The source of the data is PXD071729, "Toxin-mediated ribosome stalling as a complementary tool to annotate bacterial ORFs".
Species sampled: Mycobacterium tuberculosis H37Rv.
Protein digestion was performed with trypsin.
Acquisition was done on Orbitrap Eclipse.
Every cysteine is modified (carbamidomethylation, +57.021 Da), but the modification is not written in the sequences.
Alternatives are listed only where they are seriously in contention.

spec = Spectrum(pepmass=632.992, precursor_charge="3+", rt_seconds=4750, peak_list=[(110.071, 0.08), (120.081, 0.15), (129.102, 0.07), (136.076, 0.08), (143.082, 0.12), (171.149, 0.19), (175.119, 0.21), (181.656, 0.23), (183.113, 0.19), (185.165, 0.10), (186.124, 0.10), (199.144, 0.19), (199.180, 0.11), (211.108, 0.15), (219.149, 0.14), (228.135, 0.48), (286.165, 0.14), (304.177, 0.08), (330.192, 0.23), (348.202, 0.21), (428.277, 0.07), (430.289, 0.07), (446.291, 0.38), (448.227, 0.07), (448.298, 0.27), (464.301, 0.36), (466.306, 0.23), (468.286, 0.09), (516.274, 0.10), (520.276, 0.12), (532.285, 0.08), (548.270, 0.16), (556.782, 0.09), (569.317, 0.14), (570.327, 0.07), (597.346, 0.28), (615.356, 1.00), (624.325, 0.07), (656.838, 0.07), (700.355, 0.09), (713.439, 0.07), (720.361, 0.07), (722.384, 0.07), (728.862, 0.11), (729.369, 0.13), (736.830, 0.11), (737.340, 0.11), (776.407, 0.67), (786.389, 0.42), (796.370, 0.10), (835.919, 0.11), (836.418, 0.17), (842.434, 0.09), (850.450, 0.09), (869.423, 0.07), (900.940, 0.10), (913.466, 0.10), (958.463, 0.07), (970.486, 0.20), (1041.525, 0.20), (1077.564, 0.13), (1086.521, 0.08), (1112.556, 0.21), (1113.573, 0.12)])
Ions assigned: 776.407 is y8, 228.135 is b2, 1112.556 is y12, 175.119 is y1, 1041.525 is y11, 970.486 is y10, 548.270 is y12-NH3++, 211.108 is b2-NH3, 120.081 is imm. F, 729.369 is y16++ 13C, 728.862 is y16++, 913.466 is y9, 556.782 is y12++, 700.355 is y15++, 110.071 is imm. H, 532.285 is y6, 656.838 is y14++, 448.227 is y9-H2O++, 720.361 is y16-NH3++
Proposed sequence: LNVNGSSLAAGHPFAATGGR (99%)
Modifications: none
Theoretical neutral mass: 1895.9602 Da
Cleavages seen: 11 of 19
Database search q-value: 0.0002
Source protein: Probable acetyl-CoA acyltransferase FadA2 (3-ketoacyl-CoA thiolase) (Beta-ketothiolase) (fadA2, O86361)
Organism: Mycobacterium tuberculosis
Neutral mass: 1895.954 Da
Residues whose order the peaks leave open: L1-N2, V3-N4, S7-L8, P13-F14, A15-G19